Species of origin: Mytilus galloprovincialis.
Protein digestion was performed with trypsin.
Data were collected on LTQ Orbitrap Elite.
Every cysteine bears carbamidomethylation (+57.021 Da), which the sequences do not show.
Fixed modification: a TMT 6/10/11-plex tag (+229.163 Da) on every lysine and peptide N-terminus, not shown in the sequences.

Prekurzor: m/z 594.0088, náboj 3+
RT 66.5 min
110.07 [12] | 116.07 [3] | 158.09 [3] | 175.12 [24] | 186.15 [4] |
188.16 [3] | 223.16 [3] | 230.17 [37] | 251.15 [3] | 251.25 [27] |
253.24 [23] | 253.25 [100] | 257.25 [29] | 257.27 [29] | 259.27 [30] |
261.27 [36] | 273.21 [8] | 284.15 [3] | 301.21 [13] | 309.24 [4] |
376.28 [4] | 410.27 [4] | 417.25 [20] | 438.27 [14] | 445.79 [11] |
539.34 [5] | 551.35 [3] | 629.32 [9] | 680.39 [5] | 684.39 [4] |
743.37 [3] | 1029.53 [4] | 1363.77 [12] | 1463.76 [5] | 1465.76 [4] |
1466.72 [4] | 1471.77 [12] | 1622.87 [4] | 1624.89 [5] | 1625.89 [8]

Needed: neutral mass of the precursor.
1779.005 Da; that is (m/z − 1.00728) times 3.

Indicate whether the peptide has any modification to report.
Negative.

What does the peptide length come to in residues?
Residue count: 11.

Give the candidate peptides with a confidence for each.
AHLEKNPDLER
Posterior probability: 99%

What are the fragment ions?
* 110.07 = imm(H)
* 158.09 = y(1)-NH3
* 175.12 = y(1)
* 230.17 = intact tag
* 273.21 = a(1)
* 301.21 = b(1)
* 410.27 = a(2)
* 417.25 = y(3)
* 438.27 = b(2)
* 551.35 = b(3)
* 629.32 = y(5)
* 680.39 = b(4)
* 684.39 = internal KNPD
* 743.37 = y(6)
* 1363.77 = b(8)